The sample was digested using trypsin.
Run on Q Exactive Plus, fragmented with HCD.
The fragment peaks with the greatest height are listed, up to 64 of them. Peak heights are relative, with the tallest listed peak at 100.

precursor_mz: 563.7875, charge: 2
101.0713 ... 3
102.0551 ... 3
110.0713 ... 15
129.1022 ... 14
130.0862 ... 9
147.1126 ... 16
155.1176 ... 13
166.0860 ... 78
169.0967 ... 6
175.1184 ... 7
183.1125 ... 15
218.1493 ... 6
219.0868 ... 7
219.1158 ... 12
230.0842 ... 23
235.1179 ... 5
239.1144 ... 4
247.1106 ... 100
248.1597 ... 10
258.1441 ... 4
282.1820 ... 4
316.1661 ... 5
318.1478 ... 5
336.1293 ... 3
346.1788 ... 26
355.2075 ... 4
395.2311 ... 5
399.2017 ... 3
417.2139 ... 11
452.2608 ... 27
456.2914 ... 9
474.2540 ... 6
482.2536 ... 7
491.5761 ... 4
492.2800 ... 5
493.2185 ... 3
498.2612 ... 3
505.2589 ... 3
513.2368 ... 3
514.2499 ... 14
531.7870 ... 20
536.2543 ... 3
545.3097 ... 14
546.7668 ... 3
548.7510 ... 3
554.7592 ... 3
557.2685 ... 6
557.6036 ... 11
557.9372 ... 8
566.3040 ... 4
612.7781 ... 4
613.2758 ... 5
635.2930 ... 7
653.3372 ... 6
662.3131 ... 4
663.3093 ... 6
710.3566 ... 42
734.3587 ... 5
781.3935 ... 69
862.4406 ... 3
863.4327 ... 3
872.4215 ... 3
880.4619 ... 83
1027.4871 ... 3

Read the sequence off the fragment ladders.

Precursor m/z 563.7875, charge 2+, neutral mass 1125.560 Da.

Stepping through the y ions from the C-terminus, beginning from water plus a proton (19.018):
y1 147.1126: +128.0948 = K
y2 218.1493: +71.0367 = A
y3 355.2075: +137.0582 = H
y4 452.2608: +97.0533 = P
y5 566.3040: +114.0432 = N
y6 653.3372: +87.0332 = S
y7 710.3566: +57.0194 = G
y8 781.3935: +71.0369 = A
y9 880.4619: +99.0684 = V
From the last y ion to the intact peptide (MH+): 246.11 = perhaps M(+15.99) + V (order unknown)

The b series goes from the N-terminus, and its starting value is a proton (1.007):
b2 247.1106: +246.1033 = perhaps M(+15.99) + V (order unknown)
b3 346.1788: +99.0682 = V
b4 417.2139: +71.0351 = A

So far the sequence reads (246.1033 Da)VAGSNPHAK, with masses in place of the unread parts.

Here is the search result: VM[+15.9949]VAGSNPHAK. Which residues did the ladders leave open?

246.1033 = VM[+15.9949] (calculated 246.104)
Peptide mass: 1125.560 Da (calculated).

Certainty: high
Assigned peaks:
y1 147.11
y2 218.15
y3 355.21
y4 452.26
y5 566.30
y6 653.34
y7 710.36
y8 781.39
y9 880.46
y10^2 514.25
b2 247.11
b3 346.18
b4 417.21
y1-H2O 129.10
y1-NH3 130.09
y9-NH3 863.43
y10-CH4SO^2 482.25
b2-CH4SO 183.11
b3-CH4SO 282.18
b4-H2O 399.20
a2 219.12
p-CH4SO^2 531.79
int. PH 235.12
int. M[+15.9949]VA 318.15
imm H 110.07